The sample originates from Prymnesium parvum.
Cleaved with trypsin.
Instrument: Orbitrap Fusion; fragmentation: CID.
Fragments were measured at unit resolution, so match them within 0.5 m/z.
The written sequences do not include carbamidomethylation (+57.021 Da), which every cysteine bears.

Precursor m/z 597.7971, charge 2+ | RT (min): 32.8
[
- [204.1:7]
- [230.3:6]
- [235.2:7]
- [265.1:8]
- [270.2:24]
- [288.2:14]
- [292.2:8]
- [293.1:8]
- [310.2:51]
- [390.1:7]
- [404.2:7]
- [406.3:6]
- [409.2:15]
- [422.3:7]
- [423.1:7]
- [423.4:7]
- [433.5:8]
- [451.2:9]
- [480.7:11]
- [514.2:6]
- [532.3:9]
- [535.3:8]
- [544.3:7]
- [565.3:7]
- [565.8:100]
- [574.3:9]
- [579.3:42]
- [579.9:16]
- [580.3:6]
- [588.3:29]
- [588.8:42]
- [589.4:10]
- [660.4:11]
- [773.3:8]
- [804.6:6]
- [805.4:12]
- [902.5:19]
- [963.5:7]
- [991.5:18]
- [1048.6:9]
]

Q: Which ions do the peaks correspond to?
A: 204.1 [y2] | 390.1 [y4] | 480.7 [y9++] | 235.2 [b2] | 292.2 [b3] | 805.4 [b7] | 991.5 [b9] | 1048.6 [b10] | 422.3 [b4-NH3] | 963.5 [a9] | 588.8 [precursor-H2O++]

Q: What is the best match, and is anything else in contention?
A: SM(ox)GFRPLGEGK (confidence 0.99)

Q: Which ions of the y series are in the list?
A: y2, y4 and y9.

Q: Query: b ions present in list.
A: b2, b3, b7, b9 and b10.

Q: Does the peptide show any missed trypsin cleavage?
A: Count: 0.